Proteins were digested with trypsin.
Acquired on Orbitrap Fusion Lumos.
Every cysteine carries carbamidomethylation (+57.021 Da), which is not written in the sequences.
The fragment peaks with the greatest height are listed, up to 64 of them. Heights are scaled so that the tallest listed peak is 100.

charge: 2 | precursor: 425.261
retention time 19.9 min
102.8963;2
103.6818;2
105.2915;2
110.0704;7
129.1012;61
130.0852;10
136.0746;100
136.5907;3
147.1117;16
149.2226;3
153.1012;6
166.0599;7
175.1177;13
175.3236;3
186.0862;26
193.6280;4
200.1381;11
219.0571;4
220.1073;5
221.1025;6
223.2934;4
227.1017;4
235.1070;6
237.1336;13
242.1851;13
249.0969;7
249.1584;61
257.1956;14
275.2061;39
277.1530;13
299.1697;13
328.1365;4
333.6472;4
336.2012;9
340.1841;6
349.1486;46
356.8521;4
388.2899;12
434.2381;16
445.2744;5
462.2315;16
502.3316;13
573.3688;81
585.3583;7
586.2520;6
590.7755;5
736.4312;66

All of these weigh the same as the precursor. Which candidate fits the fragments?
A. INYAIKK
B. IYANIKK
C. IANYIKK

Best fit: B
Matched b and y ion counts: 5 for A, 8 for B and 6 for C.

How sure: 0.99
Annotated peaks: y1 at 147.1117; y2 at 275.2061; y3 at 388.2899; y4 at 502.3316; y5 at 573.3688; y6 at 736.4312; b2 at 277.1530; b4 at 462.2315; y1-H2O at 129.1012; y1-NH3 at 130.0852; y2-H2O at 257.1956; a2 at 249.1584; a4 at 434.2381; internal-AN at 186.0862; internal-YA at 235.1070; internal-IK at 242.1851; internal-ANI at 299.1697; internal-YAN at 349.1486; imm(Y) at 136.0746